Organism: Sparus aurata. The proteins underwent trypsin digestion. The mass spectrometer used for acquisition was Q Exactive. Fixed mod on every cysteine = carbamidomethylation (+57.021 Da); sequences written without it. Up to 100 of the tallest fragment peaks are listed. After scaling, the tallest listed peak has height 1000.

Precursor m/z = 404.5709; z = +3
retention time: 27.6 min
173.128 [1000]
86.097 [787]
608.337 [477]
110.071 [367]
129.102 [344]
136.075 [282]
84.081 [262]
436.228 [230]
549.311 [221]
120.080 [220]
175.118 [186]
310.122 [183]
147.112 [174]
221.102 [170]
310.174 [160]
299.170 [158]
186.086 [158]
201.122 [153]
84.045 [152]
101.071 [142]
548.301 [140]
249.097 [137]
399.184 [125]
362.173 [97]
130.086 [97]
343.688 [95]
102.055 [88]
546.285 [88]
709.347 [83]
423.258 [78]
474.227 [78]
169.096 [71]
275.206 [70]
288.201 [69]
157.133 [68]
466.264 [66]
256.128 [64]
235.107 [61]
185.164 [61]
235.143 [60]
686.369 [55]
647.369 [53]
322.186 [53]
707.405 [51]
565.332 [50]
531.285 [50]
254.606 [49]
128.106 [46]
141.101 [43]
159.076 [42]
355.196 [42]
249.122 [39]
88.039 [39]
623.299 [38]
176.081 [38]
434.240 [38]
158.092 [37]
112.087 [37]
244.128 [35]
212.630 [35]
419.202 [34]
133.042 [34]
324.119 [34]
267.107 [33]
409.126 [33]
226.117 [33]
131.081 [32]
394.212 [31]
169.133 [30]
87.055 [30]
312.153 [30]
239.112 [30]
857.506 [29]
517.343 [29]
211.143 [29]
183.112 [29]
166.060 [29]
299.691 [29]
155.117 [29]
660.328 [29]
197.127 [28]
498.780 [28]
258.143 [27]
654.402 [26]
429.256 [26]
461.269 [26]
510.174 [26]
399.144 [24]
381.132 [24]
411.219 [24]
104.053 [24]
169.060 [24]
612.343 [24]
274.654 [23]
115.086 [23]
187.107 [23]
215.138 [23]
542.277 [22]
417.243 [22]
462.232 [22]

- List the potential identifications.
  VPASPLVSADKK
Estimated probability: 99%

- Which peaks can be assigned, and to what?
  imm L/I = 86.097 | y1-H2O = 129.102 | imm K-NH3 = 84.081 | y1 = 147.112 | y5 = 548.301 | y1-NH3 = 130.086 | y2 = 275.206 | y6 = 647.369 | b6 = 565.332 | b4 = 355.196 | imm D = 88.039 | b5-H2O = 434.240 | a2 = 169.133 | y8 = 857.506 | b2 = 197.127 | y8++ = 429.256 | y4 = 461.269 | y5++ = 274.654 | y3-NH3++ = 187.107
Probably co-isolated: TVGQLYK, charge 2, m/z 404.73; its peaks: b2 = 201.122 | b3 = 258.143 | y2 = 310.174 | y3 = 423.258 | y5 = 608.337 | y6 = 707.405